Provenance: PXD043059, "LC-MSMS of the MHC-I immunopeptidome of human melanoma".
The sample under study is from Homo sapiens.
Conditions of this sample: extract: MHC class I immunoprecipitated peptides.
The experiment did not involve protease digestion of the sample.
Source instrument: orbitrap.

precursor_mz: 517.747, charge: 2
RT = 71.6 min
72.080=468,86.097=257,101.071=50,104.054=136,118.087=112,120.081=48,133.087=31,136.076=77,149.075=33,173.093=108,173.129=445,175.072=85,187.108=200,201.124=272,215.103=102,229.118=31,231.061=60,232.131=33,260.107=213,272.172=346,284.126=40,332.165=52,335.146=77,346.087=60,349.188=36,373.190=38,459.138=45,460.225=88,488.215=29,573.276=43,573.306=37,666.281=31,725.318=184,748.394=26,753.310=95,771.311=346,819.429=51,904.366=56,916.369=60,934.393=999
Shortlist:
- SLMQIDDNV | 99%
Calculated monoisotopic mass: 1033.4750 Da
Backbone bonds with an ion: 6 of 8
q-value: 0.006
Measured neutral mass: 1033.479 Da
Residues whose order the peaks leave open: S1-L2
Interpreted peaks:
mz,ion
72.080,V immonium
86.097,L/I immonium
101.071,Q immonium
104.054,M immonium
118.087,y1
173.129,a2
201.124,b2
215.103,y2-NH3
232.131,y2
332.165,b3
373.190,int LMQ
460.225,b4
488.215,int MQID
573.306,b5